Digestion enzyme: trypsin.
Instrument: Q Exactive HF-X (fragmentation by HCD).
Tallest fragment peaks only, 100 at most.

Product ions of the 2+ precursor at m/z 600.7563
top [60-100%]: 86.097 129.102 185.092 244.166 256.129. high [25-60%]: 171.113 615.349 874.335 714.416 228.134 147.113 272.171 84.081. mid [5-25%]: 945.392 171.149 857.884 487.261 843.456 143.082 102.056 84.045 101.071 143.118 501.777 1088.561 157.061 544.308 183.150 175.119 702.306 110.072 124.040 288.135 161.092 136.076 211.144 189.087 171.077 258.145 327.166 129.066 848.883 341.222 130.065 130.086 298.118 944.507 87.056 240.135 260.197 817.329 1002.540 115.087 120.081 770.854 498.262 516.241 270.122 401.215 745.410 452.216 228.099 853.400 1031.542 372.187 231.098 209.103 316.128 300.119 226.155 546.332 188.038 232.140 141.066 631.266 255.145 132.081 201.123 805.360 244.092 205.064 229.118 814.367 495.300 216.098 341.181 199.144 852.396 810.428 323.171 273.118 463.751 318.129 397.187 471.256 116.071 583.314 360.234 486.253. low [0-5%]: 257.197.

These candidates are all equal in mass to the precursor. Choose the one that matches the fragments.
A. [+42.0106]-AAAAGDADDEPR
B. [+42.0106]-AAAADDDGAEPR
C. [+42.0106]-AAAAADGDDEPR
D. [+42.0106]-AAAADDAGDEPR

[+42.0106]-AAAAGDADDEPR (A).

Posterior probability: 90%
Labelled peaks: 185.092 -> b2+, 256.129 -> b3+, 228.134 -> a3+, 272.171 -> y2+, 945.392 -> y9+, 102.056 -> immonium E, 84.045 -> immonium E-H2O, 175.119 -> y1+, 702.306 -> y6+, 327.166 -> b4+, 817.329 -> y7+, 516.241 -> y4+, 401.215 -> y3+, 631.266 -> y5+, 255.145 -> y2-NH3+